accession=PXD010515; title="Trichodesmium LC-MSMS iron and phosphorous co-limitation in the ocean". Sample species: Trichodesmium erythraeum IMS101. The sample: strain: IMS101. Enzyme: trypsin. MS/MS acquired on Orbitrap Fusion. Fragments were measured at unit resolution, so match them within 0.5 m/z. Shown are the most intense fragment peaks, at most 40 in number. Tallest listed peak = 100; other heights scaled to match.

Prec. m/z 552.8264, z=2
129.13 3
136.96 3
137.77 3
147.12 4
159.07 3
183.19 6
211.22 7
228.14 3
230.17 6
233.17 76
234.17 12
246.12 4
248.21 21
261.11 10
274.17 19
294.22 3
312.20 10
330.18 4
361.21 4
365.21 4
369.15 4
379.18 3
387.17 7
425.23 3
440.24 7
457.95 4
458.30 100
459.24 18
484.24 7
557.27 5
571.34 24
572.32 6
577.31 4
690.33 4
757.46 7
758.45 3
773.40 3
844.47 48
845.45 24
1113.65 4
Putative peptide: FISWLPITK (prob. 0.99)
Modified residues: none; Calculated mass: 1103.6379 Da; Precursor error: +0.3 ppm; Matched intensity: 76%; Protein match: DUF2839 domain-containing protein (Tery_2698, Q111D7); Residues: 21-29; Order not shown by the fragments: F1-I2
Peak annotations: 147.12 -> y1, 248.21 -> y2, 361.21 -> y3, 458.30 -> y4, 571.34 -> y5, 757.46 -> y6, 379.18 -> y6++, 844.47 -> y7, 261.11 -> b2, 129.13 -> y1-H2O, 230.17 -> y2-H2O, 440.24 -> y4-H2O, 330.18 -> b3-H2O, 233.17 -> a2, 159.07 -> Imm-W, 459.24 -> y4 iso1, 572.32 -> y5 iso1, 758.45 -> y6 iso1, 845.45 -> y7 iso1